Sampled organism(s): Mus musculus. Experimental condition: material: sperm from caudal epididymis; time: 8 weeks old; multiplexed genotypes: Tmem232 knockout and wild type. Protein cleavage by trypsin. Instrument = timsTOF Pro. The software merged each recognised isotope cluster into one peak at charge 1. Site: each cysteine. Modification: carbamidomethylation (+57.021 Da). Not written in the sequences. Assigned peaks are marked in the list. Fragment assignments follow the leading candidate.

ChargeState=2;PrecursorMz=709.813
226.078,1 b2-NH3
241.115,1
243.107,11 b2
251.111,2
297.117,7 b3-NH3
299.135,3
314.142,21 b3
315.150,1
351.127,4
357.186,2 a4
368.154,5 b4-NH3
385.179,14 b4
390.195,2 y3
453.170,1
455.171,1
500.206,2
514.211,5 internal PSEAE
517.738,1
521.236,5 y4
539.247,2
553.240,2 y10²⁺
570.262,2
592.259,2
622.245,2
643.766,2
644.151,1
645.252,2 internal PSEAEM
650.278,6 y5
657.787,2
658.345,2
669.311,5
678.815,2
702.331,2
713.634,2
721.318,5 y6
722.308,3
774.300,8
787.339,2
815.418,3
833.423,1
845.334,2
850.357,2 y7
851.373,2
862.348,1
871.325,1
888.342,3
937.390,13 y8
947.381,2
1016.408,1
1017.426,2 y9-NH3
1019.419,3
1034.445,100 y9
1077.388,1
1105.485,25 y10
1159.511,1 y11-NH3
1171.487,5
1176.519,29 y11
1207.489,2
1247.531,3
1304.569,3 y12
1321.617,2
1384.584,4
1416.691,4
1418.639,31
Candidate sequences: {"NQAAPSEAEMENK": "confident"}
Theoretical neutral mass: 1417.6144 Da; Bonds covered: 10 of 12; Taxon: Mus musculus; Observed mass: 1417.611 Da; Residues the ladder does not order: E11-K13